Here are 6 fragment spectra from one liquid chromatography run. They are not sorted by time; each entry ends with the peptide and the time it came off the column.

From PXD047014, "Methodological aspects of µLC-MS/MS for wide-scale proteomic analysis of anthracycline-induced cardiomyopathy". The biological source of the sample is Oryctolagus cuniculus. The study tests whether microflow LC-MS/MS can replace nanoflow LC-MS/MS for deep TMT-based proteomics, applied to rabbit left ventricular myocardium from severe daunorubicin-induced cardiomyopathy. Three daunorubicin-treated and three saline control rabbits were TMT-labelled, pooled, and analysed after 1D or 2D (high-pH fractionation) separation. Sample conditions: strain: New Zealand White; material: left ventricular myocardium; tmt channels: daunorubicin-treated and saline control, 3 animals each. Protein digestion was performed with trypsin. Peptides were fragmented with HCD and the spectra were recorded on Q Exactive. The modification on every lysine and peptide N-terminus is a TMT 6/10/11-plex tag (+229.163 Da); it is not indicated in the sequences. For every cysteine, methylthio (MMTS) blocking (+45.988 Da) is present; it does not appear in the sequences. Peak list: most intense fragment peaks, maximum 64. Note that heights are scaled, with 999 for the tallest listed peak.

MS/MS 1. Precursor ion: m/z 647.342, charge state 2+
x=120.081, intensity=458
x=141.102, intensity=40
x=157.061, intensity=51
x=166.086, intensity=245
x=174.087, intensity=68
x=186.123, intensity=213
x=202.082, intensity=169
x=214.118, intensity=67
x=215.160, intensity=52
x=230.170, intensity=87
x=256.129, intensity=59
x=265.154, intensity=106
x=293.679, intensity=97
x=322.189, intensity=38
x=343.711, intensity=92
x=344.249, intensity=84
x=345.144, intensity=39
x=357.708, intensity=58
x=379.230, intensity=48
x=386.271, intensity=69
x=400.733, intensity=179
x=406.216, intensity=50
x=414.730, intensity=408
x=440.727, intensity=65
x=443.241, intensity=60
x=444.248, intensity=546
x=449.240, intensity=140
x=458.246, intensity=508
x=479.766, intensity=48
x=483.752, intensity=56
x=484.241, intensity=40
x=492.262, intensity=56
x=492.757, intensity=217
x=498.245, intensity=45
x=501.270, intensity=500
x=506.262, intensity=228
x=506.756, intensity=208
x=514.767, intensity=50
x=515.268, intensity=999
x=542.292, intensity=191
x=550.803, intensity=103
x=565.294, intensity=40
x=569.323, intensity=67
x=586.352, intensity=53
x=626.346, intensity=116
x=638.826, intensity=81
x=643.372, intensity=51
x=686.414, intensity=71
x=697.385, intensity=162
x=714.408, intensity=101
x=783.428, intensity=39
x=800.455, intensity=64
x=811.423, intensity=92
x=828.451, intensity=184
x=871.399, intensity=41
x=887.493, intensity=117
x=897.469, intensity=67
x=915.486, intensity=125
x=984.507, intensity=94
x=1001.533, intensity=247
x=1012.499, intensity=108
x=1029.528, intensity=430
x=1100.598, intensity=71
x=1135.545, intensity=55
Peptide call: RAEGANSNVF (prob. 0.99)
Fragment annotation:
120.081,Imm-F
166.086,y1
174.087,int. NS-28
186.123,int. NV-28
202.082,int. NS
214.118,int. NV
230.170,intact tag
265.154,y2
357.708,b5^2
386.271,b1
406.216,b6-17^2
414.730,b6^2
449.240,b7-18^2
458.246,b7^2
506.262,b8-18^2
506.756,b8-17^2
515.268,b8^2
569.323,b3-17
586.352,b3
626.346,b4-17
638.826,p-17^2
643.372,b4
686.414,a5
697.385,b5-17
714.408,b5
800.455,a6
811.423,b6-17
828.451,b6
887.493,a7
897.469,b7-18
915.486,b7
1001.533,a8
1012.499,b8-17
1029.528,b8
Eluted at 89.1 min

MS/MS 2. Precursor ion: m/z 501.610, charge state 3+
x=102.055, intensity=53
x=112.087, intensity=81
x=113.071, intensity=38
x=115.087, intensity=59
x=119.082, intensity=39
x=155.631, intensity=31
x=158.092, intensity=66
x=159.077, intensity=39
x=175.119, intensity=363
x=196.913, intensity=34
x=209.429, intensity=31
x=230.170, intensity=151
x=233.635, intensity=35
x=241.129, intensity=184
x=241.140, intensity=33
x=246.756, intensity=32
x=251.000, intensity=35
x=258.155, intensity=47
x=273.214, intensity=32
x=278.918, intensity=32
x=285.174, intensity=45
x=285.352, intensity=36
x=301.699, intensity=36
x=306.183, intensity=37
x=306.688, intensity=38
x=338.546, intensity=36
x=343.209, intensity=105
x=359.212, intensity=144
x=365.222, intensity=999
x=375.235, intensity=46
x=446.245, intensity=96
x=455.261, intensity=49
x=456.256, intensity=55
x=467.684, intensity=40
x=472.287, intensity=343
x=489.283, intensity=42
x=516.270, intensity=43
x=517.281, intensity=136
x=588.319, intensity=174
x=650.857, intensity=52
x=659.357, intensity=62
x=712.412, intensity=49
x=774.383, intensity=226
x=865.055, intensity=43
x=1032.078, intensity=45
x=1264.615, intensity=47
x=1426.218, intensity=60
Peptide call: ESAAADTRPTVR (prob. 0.99)
Fragment annotation:
102.055,Imm-E
112.087,Imm-R-17
158.092,y1-17
159.077,int. SA
175.119,y1
230.170,intact tag
258.155,int. TR
306.183,y5-17^2
359.212,b1
365.222,y6^2
375.235,y3
446.245,b2
455.261,y4-17
456.256,int. TRPT
472.287,y4
489.283,a3
516.270,b8^2
517.281,b3
588.319,b4
659.357,b5
712.412,y6-17
774.383,b6
Eluted at 68.3 min

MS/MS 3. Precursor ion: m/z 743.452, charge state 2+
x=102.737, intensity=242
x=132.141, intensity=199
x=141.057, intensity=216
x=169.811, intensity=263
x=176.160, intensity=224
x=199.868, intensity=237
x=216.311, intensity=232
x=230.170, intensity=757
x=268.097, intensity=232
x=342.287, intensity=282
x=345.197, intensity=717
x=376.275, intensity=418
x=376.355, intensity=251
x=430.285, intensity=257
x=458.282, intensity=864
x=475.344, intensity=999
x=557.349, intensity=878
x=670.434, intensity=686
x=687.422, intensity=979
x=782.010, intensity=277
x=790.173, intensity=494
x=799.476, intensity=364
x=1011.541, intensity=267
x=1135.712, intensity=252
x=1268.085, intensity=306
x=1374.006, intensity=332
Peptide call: DLVIEPDVK (prob. 0.99)
Fragment annotation:
230.170,intact tag
345.197,b1
376.275,y1
430.285,a2
458.282,b2
475.344,y2
557.349,b3
670.434,b4
687.422,y4
799.476,b5
Eluted at 173.8 min

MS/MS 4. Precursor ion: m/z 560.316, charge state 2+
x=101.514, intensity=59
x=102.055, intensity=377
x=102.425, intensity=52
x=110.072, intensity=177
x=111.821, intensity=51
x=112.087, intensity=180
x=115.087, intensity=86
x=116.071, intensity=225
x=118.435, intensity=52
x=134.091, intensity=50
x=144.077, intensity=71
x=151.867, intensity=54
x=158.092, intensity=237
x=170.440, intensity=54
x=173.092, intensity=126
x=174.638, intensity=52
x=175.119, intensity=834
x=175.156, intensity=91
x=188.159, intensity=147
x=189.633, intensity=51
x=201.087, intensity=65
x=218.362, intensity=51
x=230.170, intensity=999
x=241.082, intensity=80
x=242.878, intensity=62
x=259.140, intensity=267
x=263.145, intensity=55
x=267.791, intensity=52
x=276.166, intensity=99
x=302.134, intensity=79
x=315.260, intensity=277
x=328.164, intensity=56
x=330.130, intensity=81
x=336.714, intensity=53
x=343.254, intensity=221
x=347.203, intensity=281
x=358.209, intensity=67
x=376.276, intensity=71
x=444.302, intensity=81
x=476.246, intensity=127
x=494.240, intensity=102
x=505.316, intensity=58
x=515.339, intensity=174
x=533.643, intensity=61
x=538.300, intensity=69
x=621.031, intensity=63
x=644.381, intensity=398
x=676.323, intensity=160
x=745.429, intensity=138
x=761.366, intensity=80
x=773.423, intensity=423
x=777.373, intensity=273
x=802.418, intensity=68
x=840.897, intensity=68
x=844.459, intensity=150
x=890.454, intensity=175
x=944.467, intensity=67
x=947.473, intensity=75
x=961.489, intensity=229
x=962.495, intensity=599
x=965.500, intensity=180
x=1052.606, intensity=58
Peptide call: ITAEEATR (prob. 0.99)
Fragment annotation:
102.055,Imm-E
112.087,Imm-R-17
158.092,y1-17
173.092,int. TA
175.119,y1
201.087,int. AE
230.170,intact tag
259.140,y2-17
276.166,y2
302.134,int. TAE
315.260,a1
330.130,int. AEE
343.254,b1
347.203,y3
444.302,b2
476.246,y4
515.339,b3
644.381,b4
676.323,y6
745.429,a5
773.423,b5
777.373,y7
844.459,b6
Eluted at 79.6 min

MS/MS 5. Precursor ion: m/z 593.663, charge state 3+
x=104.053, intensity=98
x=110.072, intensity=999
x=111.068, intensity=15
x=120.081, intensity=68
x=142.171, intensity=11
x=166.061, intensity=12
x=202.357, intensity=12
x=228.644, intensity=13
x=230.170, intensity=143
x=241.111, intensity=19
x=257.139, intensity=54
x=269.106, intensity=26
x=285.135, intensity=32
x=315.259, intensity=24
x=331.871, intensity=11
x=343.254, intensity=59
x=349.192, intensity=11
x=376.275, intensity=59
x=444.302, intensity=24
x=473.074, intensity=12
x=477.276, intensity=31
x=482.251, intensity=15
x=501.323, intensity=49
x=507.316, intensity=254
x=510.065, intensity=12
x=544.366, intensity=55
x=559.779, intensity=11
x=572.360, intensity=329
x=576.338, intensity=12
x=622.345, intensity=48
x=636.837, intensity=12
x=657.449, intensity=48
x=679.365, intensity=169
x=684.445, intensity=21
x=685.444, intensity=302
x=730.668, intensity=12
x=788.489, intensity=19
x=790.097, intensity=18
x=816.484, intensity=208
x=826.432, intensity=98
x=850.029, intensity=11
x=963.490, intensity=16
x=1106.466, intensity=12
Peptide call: LTGAIMHFGN(deam)MK (prob. 0.99)
Fragment annotation:
104.053,Imm-M
110.072,Imm-H
120.081,Imm-F
230.170,intact tag
241.111,int. MH-28
257.139,int. HF-28
269.106,int. MH
285.135,int. HF
315.259,a1
343.254,b1
376.275,y1
444.302,b2
477.276,b7^2
482.251,y6^2
501.323,b3
507.316,y2
544.366,a4
572.360,b4
622.345,y3
636.837,b10^2
657.449,a5
679.365,y4
685.444,b5
788.489,a6
816.484,b6
826.432,y5
963.490,y6
Eluted at 198.0 min

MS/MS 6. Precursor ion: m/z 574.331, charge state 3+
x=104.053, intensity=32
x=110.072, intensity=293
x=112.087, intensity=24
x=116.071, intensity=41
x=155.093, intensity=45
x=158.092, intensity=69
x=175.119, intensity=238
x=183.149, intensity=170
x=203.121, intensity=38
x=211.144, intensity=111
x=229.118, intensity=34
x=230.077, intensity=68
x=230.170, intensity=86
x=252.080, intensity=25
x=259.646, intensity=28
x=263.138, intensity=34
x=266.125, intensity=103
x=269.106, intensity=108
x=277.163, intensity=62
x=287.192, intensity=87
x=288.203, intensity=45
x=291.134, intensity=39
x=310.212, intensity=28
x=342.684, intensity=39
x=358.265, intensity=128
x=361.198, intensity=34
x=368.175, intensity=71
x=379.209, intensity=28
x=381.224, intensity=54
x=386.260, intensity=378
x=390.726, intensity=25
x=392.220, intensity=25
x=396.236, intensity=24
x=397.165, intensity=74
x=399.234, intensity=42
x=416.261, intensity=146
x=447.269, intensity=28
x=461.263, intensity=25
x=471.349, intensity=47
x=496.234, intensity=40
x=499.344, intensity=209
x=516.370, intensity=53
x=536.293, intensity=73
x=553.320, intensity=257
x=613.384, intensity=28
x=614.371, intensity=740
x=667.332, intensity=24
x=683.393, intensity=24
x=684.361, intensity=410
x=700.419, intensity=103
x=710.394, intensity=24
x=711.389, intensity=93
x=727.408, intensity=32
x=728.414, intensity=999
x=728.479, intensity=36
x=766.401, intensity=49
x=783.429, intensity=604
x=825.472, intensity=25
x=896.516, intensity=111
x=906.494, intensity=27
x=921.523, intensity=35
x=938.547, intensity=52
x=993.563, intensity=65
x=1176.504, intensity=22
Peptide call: GVIDNPLVMHQLR (prob. 0.99)
Fragment annotation:
104.053,Imm-M
110.072,Imm-H
112.087,Imm-R-17
158.092,y1-17
175.119,y1
183.149,int. PL-28
211.144,int. PL
229.118,int. ID
230.077,int. DN
230.170,intact tag
266.125,int. HQ
269.106,int. MH
277.163,y4^2
287.192,b1
288.203,y2
310.212,int. PLV
342.684,y5^2
358.265,a2
368.175,int. VMH
379.209,int. HQL
386.260,b2
392.220,y6^2
397.165,int. MHQ
399.234,y3-17
416.261,y3
471.349,a3
496.234,int. VMHQ
499.344,b3
536.293,y4-17
553.320,y4
614.371,b4
667.332,y5-17
684.361,y5
700.419,a5
711.389,b5-17
728.414,b5
766.401,y6-17
783.429,y6
825.472,b6
896.516,y7
921.523,b7-17
938.547,b7
993.563,y8
Eluted at 174.0 min